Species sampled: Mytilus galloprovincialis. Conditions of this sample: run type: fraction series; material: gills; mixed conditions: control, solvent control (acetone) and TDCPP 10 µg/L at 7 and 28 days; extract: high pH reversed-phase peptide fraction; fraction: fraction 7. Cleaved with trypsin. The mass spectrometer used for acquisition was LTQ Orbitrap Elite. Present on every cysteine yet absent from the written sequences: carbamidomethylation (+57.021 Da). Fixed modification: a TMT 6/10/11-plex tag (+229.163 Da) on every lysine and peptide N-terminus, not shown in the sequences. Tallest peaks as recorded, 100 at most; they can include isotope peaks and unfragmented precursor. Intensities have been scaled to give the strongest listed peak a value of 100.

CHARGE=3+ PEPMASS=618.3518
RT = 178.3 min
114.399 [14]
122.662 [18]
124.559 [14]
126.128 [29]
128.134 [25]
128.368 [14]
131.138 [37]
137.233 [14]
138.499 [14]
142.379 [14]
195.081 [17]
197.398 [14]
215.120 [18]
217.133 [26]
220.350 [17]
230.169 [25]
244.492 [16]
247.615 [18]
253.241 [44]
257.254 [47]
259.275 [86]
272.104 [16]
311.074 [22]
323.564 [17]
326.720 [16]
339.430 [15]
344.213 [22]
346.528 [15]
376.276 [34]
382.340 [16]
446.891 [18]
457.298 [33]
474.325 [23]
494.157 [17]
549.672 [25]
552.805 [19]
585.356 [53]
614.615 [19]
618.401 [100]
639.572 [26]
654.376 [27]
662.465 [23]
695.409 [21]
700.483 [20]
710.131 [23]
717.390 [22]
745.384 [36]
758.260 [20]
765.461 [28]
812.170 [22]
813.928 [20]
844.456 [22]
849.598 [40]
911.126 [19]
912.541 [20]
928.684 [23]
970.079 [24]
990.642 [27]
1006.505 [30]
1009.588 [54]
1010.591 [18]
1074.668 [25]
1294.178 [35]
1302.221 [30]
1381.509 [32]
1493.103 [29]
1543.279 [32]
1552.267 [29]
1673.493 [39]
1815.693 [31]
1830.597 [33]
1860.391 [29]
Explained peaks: 126.128 reporter, 128.134 reporter, 131.138 reporter, 230.169 cleaved tag, 344.213 b1, 376.276 y1, 457.298 b2, 585.356 b3, 717.390 a4, 745.384 b4, 765.461 y4, 844.456 b5, 912.541 y5, 1009.588 y6, 1010.591 y6 13C
Possible identities:
  NLQCVPFFLEK	99%
PTMs: only the fixed ones
Elemental formula: C81[13C]8H139N17[15N]2O21S
Calculated mass: 1852.0323 Da
Mass error: +0.7 ppm
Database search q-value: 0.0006
Organism: Mytilus galloprovincialis
Precursor neutral mass: 1852.034 Da